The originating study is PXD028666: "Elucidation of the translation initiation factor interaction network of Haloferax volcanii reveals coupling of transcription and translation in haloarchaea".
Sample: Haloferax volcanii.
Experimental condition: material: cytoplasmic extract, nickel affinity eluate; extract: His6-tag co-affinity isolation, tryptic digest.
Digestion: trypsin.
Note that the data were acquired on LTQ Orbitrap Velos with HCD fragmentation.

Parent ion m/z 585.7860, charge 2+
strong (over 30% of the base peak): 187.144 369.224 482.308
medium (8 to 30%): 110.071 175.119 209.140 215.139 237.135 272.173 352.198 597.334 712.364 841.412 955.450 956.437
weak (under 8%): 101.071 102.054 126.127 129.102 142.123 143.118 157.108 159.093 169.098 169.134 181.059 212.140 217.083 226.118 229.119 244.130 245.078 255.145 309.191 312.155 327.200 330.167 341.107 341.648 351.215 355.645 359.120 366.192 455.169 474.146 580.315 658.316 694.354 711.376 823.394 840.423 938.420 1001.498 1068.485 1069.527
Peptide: TLDEN[Deamidated]DLPPR
How sure: 0.98
Mods: deamidation on N5
Molecular formula: C49H79N13O20
Error: +0.9 ppm
Cleavages seen: 9 of 9
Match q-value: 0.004
Measured neutral mass: 1169.557 Da
Residues the ladder does not order: none
Marked peaks:
mz,ion
175.119,y1 +R
272.173,y2 +P
369.224,y3 +P
482.308,y4 +L
597.334,y5 +D
712.364,y6 +N[Deamidated]
841.412,y7 +E
956.437,y8 +D
1069.527,y9 +L
215.139,b2 +TL
330.167,b3 +D
157.108,y1-H2O
255.145,y2-NH3
351.215,y3-H2O
352.198,y3-NH3
580.315,y5-NH3
694.354,y6-H2O
823.394,y7-H2O
938.420,y8-H2O
312.155,b3-H2O
187.144,a2
217.083,int DE-CO
229.119,int LD
245.078,int DE
102.054,immonium E